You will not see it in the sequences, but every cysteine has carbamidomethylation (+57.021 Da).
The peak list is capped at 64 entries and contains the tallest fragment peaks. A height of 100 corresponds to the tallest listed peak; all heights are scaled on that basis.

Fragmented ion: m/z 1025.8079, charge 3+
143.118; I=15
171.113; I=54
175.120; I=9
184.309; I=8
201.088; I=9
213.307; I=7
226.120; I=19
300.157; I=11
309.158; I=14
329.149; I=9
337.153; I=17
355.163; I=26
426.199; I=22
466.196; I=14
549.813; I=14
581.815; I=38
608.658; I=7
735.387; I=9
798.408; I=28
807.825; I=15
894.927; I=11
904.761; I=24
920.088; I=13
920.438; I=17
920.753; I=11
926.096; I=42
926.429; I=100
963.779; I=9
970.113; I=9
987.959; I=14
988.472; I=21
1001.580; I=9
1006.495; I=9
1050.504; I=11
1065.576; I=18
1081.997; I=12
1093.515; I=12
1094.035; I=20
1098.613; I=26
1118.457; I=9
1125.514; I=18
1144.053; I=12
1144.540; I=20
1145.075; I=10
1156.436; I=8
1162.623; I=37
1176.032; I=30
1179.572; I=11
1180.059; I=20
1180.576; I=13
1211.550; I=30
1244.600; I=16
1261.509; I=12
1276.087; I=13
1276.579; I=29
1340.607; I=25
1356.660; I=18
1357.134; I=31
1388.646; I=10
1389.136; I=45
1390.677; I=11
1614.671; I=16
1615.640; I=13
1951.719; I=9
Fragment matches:
175.120	y1 +R
798.408	y6
1065.576	y9 +PAV
1162.623	y10 +P
581.815	y10++
894.927	y16++
987.959	y18++ +GE
1081.997	y20++ +ST
1125.514	y21++ +S
1176.032	y22++ +T
1211.550	y23++ +A
1276.087	y24++ +E
1388.646	y27++ +PGA
926.096	y27+++
171.113	b2 +VA
300.157	b3 +E
549.813	y10-CH4SO++
1093.515	y21-CH4SO++
143.118	a2
226.120	int PGA
329.149	int GAEA
355.163	int AEPG
426.199	int PGAEA
926.429	y27+++ M+1
1276.579	y24++ M+1
Proposed peptide: VAEPGAEATSSTGEESGSEHPPAVPM(ox)HNKR, probability 0.90
Theoretical neutral mass: 3074.4000 Da; Explained intensity: 52%; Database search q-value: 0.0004; Organism: Homo sapiens; Stretches of unproven order: V1-A2, P4-A6, S11-T12, G13-E14, E15-H20, P22-V24, P25-K29

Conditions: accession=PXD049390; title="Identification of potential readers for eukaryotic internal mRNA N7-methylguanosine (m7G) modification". Sample origin: Homo sapiens. Conditions of this sample: strain: HepG2; material: cell lysate; extract: biotinylated RNA probe streptavidin pull-down; fraction: gel band 03. The digesting enzyme was trypsin. For these measurements the instrument was Orbitrap Fusion Lumos.